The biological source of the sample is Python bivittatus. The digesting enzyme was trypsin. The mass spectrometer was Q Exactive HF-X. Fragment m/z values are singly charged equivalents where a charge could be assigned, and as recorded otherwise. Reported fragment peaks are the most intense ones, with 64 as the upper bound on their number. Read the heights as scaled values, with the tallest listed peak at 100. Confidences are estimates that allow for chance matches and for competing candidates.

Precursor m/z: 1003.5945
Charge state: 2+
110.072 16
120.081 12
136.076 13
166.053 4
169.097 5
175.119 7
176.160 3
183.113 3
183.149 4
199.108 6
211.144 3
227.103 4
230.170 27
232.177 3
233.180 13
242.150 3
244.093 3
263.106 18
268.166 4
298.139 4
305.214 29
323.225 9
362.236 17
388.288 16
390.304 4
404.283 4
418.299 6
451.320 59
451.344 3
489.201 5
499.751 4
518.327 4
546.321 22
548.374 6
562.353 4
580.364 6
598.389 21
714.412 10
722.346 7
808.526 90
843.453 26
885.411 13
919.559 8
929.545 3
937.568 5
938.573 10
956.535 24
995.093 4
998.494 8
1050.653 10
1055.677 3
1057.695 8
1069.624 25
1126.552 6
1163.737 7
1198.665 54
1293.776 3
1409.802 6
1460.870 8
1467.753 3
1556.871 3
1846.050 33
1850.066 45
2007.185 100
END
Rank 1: [+304.2071]-GPSPAELLEPLFK[+304.2071], probability 99%
Elemental formula: C82[13C]14H154N16[15N]4O25
Calculated mass: 2005.1745 Da
Matched intensity: 51%
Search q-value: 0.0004
From protein: Endoplasmic reticulum lectin (LOC103054030, A0A9F2R8K4)
Neutral mass: 2005.174 Da
Fragment matches: 120.08 imm. F, 169.10 PA internal, 183.15 PL-CO internal, 199.11 EP-CO internal, 211.14 PL internal, 227.10 EP internal, 298.14 PAE internal, 305.21 intact tag, 362.24 b1, 451.32 y1, 518.33 a3, 546.32 b3, 598.39 y2, 714.41 b5, 808.53 y4, 843.45 b6, 919.56 y5-H2O, 937.57 y5, 956.54 b7, 1050.65 y6, 1069.62 b8, 1163.74 y7, 1198.67 b9, 1460.87 y10